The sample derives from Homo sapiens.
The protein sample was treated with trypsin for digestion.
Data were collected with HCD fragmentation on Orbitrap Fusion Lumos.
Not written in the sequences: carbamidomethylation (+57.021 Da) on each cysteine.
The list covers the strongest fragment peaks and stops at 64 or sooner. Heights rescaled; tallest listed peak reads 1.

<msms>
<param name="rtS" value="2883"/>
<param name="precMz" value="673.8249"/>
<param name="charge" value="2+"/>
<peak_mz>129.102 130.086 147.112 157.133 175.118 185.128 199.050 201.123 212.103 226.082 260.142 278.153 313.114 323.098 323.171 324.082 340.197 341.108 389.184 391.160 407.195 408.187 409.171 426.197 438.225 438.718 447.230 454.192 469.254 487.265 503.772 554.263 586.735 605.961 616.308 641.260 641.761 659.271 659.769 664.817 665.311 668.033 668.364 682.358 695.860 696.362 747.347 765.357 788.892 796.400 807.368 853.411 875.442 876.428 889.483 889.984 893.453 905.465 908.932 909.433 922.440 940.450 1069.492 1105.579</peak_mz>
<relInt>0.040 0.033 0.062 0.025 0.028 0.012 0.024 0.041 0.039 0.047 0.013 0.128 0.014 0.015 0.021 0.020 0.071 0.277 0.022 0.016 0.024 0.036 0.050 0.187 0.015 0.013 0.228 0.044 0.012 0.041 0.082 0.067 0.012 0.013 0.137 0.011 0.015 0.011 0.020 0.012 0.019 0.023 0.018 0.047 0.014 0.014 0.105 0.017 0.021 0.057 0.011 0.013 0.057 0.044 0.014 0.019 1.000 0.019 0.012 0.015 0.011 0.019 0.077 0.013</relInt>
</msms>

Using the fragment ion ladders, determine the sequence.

The uncharged mass of the precursor at m/z 673.8249 (2+) is 1345.635 Da.

Take water plus a proton (19.018) as the start and read the y series from the C-terminus:
y1 147.112: +128.094 = K
y2 278.153: +131.041 = M
y3 407.195: +129.042 = E
y4 554.263: +147.068 = F
y5 682.358: +128.095 = K
y6 796.400: +114.042 = N
y7 893.453: +97.053 = P
Difference between MH+ and the last y ion: 453.19 = a gap, left open

b series, read from the N-terminus, starting from a proton (1.007):
b? 226.082: +225.075 = a gap, left open
b? 341.108: +115.026 = D
b? 454.192: +113.084 = L/I
b? 940.450: +486.258 = a gap, left open
b? 1069.492: +129.042 = E
From the last b ion to the whole peptide (MH+, less water): 259.14 = a mass that would fit K + M

From these steps alone: <225.075>DLPNKFEMK. L is written for L/I.

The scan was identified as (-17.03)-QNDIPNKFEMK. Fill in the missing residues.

- (-17.03)-QN: calculated 225.075, observed 225.075
Calculated mass 1345.634 Da; observed 1345.635 Da.

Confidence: very strong, 99%
Peak annotations:
ion	m/z
y1	147.112
y2	278.153
y3	407.195
y4	554.263
y5	682.358
y6	796.400
y7	893.453
y7++	447.230
y8++	503.772
b2	226.082
b3	341.108
b4	454.192
b8	940.450
b9	1069.492
y1-H2O	129.102
y1-NH3	130.086
y2-H2O	260.142
y3-H2O	389.184
y7-H2O	875.442
y7-NH3	876.428
y7-H2O++	438.225
y7-NH3++	438.718
b3-H2O	323.098
b3-NH3	324.082
b8-H2O	922.440
a3	313.114
a4	426.197
p-H2O++	664.817
p-NH3++	665.311
PN internal	212.103
PNK internal	340.197
PNKF internal	487.265
PNKFE internal	616.308
PNKFEM internal	747.347